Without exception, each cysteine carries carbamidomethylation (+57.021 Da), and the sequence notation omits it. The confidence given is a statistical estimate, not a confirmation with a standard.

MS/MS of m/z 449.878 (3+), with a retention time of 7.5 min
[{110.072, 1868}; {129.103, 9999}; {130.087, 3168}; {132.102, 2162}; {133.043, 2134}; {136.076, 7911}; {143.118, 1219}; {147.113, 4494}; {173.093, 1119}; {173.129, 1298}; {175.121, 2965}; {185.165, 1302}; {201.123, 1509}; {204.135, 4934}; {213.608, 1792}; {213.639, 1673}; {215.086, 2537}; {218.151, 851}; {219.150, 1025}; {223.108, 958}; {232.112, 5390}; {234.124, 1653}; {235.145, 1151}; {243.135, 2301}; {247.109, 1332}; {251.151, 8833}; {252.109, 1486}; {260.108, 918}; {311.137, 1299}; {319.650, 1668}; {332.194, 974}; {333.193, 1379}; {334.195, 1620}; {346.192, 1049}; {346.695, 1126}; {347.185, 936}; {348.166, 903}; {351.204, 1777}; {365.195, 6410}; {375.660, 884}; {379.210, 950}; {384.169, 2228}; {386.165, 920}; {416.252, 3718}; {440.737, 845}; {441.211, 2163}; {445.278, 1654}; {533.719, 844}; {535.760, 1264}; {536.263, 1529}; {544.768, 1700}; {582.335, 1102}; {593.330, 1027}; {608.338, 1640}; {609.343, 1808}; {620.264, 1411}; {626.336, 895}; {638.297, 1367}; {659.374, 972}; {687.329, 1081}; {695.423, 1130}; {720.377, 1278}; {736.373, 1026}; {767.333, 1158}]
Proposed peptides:
1. CVEDNADKPTAK (prob. 90%)
PTMs: only the fixed ones; Protein match: HEAT repeat-containing protein 1 (heatr1, Q7SY48); Observed mass: 1346.612 Da
Peaks accounted for: 129.10 (y1-H2O), 130.09 (y1-NH3), 133.04 (a1), 147.11 (y1), 201.12 (y2-NH3), 218.15 (y2), 232.11 (a2), 260.11 (b2), 416.25 (y4), 535.76 (y10-H2O²⁺), 536.26 (y10-H2O²⁺ iso1), 544.77 (y10²⁺), 659.37 (y6)

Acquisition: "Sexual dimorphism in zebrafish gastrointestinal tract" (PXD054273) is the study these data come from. The sample analysed here came from Danio rerio. Conditions of this sample: material: gastrointestinal tract. Proteins were digested with trypsin. Measured on Q Exactive HF (HCD).